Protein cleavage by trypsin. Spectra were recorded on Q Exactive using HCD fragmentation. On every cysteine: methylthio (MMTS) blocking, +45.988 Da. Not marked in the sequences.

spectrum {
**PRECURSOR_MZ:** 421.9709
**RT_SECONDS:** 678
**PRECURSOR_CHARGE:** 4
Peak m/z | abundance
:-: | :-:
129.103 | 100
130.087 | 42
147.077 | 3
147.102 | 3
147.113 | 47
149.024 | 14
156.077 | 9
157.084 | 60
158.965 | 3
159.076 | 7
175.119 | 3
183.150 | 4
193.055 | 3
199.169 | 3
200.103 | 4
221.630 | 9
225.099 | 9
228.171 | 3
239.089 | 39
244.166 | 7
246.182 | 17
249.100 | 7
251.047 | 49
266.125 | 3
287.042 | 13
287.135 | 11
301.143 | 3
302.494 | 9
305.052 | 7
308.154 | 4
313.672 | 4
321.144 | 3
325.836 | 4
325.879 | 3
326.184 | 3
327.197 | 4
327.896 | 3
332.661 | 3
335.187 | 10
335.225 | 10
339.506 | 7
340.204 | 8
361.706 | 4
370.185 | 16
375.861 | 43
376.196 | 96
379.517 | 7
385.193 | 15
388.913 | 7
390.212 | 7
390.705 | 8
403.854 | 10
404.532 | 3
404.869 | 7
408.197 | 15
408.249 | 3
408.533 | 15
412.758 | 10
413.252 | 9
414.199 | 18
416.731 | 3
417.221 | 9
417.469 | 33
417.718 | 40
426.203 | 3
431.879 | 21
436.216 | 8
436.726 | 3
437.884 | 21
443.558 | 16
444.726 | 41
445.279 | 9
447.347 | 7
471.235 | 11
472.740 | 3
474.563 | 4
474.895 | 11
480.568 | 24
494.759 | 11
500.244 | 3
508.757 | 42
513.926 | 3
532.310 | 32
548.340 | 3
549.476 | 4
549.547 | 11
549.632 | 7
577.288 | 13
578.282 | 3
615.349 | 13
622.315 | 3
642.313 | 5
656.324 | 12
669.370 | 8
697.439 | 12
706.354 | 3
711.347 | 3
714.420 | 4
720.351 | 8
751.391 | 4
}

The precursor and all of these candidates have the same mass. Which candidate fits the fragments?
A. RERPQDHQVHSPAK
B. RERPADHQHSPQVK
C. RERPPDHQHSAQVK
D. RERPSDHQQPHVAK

C; RERPPDHQHSAQVK.

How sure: 99%
Explained peaks:
129.103  y1-H2O
130.087  y1-NH3
147.113  y1
159.076  SA internal
200.103  AQ internal
221.630  b3^2
225.099  HS internal
228.171  y2-H2O
246.182  y2
266.125  HQ internal
287.135  SAQ internal
326.184  y6-H2O^2
335.187  y6^2
339.506  b8^3
376.196  b6^2
385.193  b9^3
390.212  y7-H2O^2
390.705  y7-NH3^2
414.199  b10^3
417.469  prec-H2O^4
417.718  prec-NH3^4
436.216  b7-NH3^2
437.884  b11^3
444.726  b7^2
445.279  y4
480.568  b12^3
500.244  b8-NH3^2
508.757  b8^2
532.310  y5
577.288  b9^2
622.315  y11^2
656.324  b11^2
669.370  y6
711.347  b12-H2O^2
720.351  b12^2
751.391  b6